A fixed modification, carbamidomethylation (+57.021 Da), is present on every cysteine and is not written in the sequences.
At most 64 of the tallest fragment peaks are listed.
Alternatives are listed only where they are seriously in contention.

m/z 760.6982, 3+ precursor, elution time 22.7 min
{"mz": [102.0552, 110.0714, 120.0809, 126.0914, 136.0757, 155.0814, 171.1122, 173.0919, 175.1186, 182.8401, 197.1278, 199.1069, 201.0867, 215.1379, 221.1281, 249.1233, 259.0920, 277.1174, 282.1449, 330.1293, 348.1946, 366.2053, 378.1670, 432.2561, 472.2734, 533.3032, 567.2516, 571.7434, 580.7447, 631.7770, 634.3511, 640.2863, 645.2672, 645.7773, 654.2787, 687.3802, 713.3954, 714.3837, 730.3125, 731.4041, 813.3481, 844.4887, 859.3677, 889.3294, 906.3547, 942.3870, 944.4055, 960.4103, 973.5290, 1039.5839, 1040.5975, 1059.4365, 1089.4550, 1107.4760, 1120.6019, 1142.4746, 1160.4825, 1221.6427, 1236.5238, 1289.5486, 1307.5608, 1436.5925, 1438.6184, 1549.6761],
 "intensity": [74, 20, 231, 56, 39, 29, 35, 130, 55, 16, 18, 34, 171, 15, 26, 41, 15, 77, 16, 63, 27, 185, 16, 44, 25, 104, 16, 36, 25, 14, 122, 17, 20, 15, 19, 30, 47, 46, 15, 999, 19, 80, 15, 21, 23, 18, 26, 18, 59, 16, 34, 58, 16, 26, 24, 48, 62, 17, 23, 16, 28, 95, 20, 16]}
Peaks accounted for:
mz,ion
175.1186,y1 +R
432.2561,y4 +GTV
533.3032,y5 +T
634.3511,y6 +T
731.4041,y7 +P
366.2053,y7 2+
844.4887,y8 +I
973.5290,y9 +E
1120.6019,y10 +F
1221.6427,y11 +T
201.0867,b2 +AE
330.1293,b3 +E
889.3294,b8
1059.4365,b9 +K[+42.0106]
1160.4825,b10 +T
580.7447,b10 2+
1307.5608,b11 +F
654.2787,b11 2+
1436.5925,b12 +E
1549.6761,b13 +I
713.3954,y7-H2O
714.3837,y7-NH3
687.3802,y12-H2O 2+
1142.4746,b10-H2O
571.7434,b10-H2O 2+
1289.5486,b11-H2O
173.0919,a2
171.1122,PT-CO internal
199.1069,PT internal
221.1281,TF-CO internal
249.1233,TF internal
259.0920,EE internal
277.1174,FE internal
378.1670,TFE internal
102.0552,Imm-E
110.0714,Imm-H
120.0809,Imm-F
126.0914,Imm-K(ac)-NH3
136.0757,Imm-Y
Proposed peptides:
1) AEEYGSHDK[+42.0106]TFEIPTTGTVR: 0.99
Mods: acetylation on K9
Chemical formula: C99H150N26O36
Monoisotopic mass: 2279.0706 Da
Intensity explained: 87%
Backbone bonds with an ion: 12 of 19
From protein: Isocitrate dehydrogenase [NADP] (idh, Q9KZF3)
Order not fixed by the main ion series: A1-E2, Y4-D8, G17-V19

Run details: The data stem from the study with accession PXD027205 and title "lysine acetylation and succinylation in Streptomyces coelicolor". The sample comes from Streptomyces coelicolor. The proteins had been digested by trypsin. Mass spectrometer: Q Exactive HF-X. Fragmentation method: HCD.